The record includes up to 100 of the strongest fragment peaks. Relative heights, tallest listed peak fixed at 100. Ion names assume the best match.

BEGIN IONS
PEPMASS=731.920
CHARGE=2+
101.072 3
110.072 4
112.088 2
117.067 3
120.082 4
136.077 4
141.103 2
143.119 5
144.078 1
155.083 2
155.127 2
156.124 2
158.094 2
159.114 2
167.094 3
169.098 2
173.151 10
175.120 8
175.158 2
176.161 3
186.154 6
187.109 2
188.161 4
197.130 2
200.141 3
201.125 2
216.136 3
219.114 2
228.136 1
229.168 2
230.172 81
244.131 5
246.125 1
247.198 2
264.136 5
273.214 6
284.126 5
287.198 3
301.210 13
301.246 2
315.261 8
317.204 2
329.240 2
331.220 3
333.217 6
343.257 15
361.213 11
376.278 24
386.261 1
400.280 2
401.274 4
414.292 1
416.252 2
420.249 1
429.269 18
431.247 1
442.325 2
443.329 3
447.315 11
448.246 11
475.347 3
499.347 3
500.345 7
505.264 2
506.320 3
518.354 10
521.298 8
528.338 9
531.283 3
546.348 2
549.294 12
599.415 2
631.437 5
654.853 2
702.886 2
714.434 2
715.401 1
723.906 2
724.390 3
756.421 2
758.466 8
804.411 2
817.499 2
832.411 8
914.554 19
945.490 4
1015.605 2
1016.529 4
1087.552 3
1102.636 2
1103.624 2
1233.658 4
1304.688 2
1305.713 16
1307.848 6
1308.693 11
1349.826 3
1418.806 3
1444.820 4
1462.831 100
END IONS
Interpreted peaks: 376.278 -> y(1), 447.315 -> y(2), 518.354 -> y(3), 631.437 -> y(4), 817.499 -> y(6), 914.554 -> y(7), 1015.605 -> y(8), 1102.636 -> y(9), 361.213 -> b(1), 448.246 -> b(2), 549.294 -> b(3), 832.411 -> b(6), 945.490 -> b(7), 1016.529 -> b(8), 500.345 -> y(3)-18, 531.283 -> b(3)-18, 333.217 -> a(1), 420.249 -> a(2), 521.298 -> a(3), 804.411 -> a(6), 284.126 -> int. PGE, 230.172 -> whole tag
Likeliest peptide: [+229.1629]-MSTPGEIAAK[+229.1629] (99%)
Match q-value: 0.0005
From protein: Small ribosomal subunit protein uS5 (rpsE, Q0K636)
Precursor neutral mass: 1461.825 Da
Order not shown by the fragments: G5-E6

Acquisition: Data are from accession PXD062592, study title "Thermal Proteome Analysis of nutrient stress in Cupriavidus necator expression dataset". Material from Cupriavidus necator H16 was analysed. Proteins were proteolysed with trypsin. Recorded on Q Exactive. Where isotope peaks gave a fragment's charge, it was converted to its singly charged m/z.